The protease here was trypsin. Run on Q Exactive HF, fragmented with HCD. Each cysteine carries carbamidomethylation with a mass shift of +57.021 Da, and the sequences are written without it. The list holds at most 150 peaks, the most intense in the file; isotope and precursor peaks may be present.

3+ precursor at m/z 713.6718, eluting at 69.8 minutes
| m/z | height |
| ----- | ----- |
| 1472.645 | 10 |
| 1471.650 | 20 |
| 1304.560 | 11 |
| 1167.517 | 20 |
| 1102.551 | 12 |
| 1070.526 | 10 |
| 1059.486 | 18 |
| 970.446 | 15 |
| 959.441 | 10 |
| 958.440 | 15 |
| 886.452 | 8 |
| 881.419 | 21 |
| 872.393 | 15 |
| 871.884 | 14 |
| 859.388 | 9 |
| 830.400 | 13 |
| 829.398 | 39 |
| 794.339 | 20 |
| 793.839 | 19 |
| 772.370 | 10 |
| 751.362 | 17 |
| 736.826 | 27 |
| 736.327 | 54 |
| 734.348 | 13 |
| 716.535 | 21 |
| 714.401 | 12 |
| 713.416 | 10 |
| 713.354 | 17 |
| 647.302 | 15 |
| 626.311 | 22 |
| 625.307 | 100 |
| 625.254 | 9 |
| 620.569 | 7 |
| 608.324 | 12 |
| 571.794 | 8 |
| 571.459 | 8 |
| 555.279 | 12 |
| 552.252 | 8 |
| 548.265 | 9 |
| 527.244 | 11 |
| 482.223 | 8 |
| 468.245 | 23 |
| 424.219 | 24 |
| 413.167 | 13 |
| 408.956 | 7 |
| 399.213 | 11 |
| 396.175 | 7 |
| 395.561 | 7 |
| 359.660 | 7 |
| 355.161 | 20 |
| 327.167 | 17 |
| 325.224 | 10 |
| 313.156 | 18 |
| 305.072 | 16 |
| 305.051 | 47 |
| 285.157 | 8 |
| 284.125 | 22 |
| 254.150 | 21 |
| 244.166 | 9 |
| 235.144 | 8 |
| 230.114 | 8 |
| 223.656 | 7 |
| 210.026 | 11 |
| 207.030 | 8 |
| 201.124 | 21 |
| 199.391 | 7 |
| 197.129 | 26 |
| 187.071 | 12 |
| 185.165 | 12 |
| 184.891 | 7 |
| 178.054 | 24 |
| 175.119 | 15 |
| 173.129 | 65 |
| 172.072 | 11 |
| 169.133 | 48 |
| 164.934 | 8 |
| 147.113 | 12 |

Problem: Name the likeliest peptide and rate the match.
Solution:
1) SLPVGVDPADETEGFPEHSR: 0.99

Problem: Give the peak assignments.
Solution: [(173.129, "a2"), (175.119, "y1"), (201.124, "b2"), (254.150, "internal PVG"), (284.125, "internal DPA"), (313.156, "y5²⁺"), (399.213, "y3"), (413.167, "internal PADE"), (468.245, "internal PVGVD"), (625.307, "y5"), (626.311, "y5+i"), (736.327, "y13²⁺"), (736.826, "y13²⁺+i"), (772.370, "y6"), (793.839, "y14²⁺"), (794.339, "y14²⁺+i"), (829.398, "y7"), (830.400, "y7+i"), (871.884, "y16²⁺"), (872.393, "y16²⁺+i"), (958.440, "y8"), (959.441, "y8+i"), (1059.486, "y9"), (1471.650, "y13"), (1472.645, "y13+i")]

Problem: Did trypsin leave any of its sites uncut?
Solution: No.